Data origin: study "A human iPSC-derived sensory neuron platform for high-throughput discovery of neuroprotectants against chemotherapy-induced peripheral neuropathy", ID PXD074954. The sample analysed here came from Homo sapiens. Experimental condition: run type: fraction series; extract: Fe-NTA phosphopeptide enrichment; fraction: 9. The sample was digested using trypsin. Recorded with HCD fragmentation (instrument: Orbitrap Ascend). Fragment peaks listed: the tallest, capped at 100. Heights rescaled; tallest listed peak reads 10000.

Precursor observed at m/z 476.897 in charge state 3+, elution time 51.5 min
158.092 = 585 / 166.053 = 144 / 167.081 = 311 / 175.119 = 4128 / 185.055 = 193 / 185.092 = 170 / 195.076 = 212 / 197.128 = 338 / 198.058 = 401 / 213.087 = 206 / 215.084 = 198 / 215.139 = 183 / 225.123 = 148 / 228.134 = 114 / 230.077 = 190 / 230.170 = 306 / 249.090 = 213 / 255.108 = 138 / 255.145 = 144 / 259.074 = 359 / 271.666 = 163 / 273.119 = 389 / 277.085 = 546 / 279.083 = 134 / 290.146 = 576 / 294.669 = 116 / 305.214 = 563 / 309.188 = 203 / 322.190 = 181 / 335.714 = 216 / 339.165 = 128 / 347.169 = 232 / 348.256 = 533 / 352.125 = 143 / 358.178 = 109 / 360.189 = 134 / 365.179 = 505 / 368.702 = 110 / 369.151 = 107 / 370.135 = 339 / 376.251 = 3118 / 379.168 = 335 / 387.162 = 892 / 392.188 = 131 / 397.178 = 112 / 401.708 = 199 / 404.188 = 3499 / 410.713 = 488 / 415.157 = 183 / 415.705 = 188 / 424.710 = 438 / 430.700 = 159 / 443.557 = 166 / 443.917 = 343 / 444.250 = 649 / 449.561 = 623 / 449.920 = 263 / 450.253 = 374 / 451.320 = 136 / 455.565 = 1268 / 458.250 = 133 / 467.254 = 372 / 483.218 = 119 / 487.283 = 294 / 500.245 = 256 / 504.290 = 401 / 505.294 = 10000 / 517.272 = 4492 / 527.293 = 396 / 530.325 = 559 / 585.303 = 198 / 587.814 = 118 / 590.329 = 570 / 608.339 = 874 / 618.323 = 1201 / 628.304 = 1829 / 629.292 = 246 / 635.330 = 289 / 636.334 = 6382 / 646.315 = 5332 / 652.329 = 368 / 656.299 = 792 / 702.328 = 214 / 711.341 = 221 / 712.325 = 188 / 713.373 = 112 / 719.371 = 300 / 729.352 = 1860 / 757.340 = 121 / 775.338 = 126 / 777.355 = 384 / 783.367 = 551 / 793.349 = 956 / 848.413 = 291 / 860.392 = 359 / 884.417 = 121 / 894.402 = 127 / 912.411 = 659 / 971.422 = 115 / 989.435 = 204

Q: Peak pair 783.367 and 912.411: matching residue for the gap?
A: That is a gap of 129.044, so it matches glutamate (E) (residue mass 129.043).

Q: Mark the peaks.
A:
  175.119 y1 +R
  290.146 y2 +D
  404.188 y3 +N
  517.272 y4 +L
  646.315 y5 +E
  793.349 y6 +M[Oxidation]
  397.178 y6²⁺
  376.251 b1 +[TMTpro]-A
  505.294 b2 +E
  636.334 b3 +M
  783.367 b4 +M[Oxidation]
  912.411 b5 +E
  158.092 y1-NH3
  273.119 y2-NH3
  387.162 y3-NH3
  500.245 y4-NH3
  628.304 y5-H2O
  629.292 y5-NH3
  729.352 y6-CH4SO
  775.338 y6-H2O
  365.179 y6-CH4SO²⁺
  860.392 y7-CH4SO
  989.435 y8-CH4SO
  487.283 b2-H2O
  618.323 b3-H2O
  719.371 b4-CH4SO
  848.413 b5-CH4SO
  894.402 b5-H2O
  348.256 a1
  608.339 a3
  884.417 a5
  455.565 precursor-CH4SO³⁺
  228.134 int(LN)
  230.077 int(ND)
  249.090 int(M[Oxidation]E-CO)
  259.074 int(M[Oxidation]E-H2O)
  277.085 int(M[Oxidation]E)
  279.083 int(MM[Oxidation])
  305.214 tag ion

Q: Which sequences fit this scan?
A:
- [TMTpro]-AEMM[Oxidation]ELNDR: confident